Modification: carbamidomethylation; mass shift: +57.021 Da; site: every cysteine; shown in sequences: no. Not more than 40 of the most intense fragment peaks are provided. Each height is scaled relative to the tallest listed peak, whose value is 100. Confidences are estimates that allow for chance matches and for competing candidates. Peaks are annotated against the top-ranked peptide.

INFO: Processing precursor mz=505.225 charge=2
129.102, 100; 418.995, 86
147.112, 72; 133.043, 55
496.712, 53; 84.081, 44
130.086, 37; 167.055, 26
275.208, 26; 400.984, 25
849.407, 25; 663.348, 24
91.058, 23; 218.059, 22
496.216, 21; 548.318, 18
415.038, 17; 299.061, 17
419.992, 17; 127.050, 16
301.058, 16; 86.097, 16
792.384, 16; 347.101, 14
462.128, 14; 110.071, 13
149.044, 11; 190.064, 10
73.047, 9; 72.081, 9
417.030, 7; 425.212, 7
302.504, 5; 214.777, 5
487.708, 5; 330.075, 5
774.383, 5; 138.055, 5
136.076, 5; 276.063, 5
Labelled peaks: 147.112 -> y1 | 275.208 -> y2 | 548.318 -> y4 | 663.348 -> y5 | 792.384 -> y6 | 849.407 -> y7 | 425.212 -> y7++ | 218.059 -> b2 | 347.101 -> b3 | 462.128 -> b4 | 129.102 -> y1-H2O | 130.086 -> y1-NH3 | 774.383 -> y6-H2O | 133.043 -> a1 | 190.064 -> a2 | 496.216 -> precursor-H2O++ | 496.712 -> precursor-NH3++ | 276.063 -> int. DC | 84.081 -> imm K-NH3 | 86.097 -> imm L/I
Best candidate: CGEDCLKK - 99%
Matched intensity: 64%
Bond coverage: 6 of 7
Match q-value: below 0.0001
Organism: Nasonia vitripennis
Stretches of unproven order: C5-L6

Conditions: Organism: Nasonia vitripennis. Peptides were generated by digestion with trypsin. What were the spectra measured on? Q Exactive HF.